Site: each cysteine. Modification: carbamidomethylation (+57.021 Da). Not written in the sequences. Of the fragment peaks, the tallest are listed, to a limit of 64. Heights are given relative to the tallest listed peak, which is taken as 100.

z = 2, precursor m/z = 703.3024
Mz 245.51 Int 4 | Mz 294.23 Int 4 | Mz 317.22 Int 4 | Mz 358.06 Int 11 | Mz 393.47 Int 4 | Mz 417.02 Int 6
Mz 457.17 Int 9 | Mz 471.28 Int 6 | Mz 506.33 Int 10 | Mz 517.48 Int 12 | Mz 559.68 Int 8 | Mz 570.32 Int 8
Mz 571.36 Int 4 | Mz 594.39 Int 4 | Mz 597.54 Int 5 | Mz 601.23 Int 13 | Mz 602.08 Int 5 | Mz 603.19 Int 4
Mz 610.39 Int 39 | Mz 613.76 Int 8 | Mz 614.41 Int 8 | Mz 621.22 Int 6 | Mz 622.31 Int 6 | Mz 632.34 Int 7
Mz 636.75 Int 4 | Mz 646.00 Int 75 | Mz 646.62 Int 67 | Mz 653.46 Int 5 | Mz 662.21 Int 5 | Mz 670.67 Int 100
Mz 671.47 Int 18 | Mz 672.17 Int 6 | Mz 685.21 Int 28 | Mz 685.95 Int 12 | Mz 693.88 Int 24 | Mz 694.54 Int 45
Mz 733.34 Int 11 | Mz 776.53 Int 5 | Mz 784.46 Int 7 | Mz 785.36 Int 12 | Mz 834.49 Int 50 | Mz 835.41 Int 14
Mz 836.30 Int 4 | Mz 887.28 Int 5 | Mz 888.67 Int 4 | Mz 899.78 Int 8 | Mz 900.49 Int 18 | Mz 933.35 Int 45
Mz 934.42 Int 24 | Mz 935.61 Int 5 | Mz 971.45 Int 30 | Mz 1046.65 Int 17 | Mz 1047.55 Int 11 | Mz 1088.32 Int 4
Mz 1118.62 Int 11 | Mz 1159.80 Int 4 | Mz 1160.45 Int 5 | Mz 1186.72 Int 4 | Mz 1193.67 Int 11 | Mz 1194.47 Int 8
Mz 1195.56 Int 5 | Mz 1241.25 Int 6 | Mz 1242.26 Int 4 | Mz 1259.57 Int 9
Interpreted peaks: y5 at 622.31 | y6 +Y at 785.36 | y7 +D at 900.49 | y8 +A at 971.45 | y9 +M[+15.9949] at 1118.62 | y9^2+ at 559.68 | y10^2+ +T at 610.39 | y11^2+ +A at 646.00 | b5 at 506.33 | b6 +D at 621.22 | b7 +Y at 784.46 | b10 +DNF at 1160.45 | b11 +V at 1259.57 | parent-18^2+ at 694.54
Call: DATM[+15.9949]ADYDNFVK
Match confidence: almost certain, 99%
Modifications: oxidation on M4
Mass error: +2.5 ppm
Matched intensity: 31%
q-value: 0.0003
Organism: Acetobacterium wieringae
Neutral mass: 1404.590 Da

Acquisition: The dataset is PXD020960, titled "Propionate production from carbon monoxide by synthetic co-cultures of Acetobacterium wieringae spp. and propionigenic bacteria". The study's record names Acetobacterium wieringae and Anaerotignum neopropionicum DSM 3847. Sample details: strain: Acetobacterium wieringae strain JM + Anaerotignum neopropionicum DSM 3847; material: cell pellet; treatment: carbon monoxide with 20 mM acetate; medium: basal medium with 1 mM formate, 0.1 g/L yeast extract, 20 mM acetate, CO/N2/CO2 (50:30:20) headspace; time: day 4; extract: SDS lysate, in-gel trypsin digest; fraction: gel slice 1. Proteolytic enzyme: trypsin. Fragmentation: CID; instrument: LTQ Orbitrap. The fragment scans are low resolution (about ±0.5 m/z).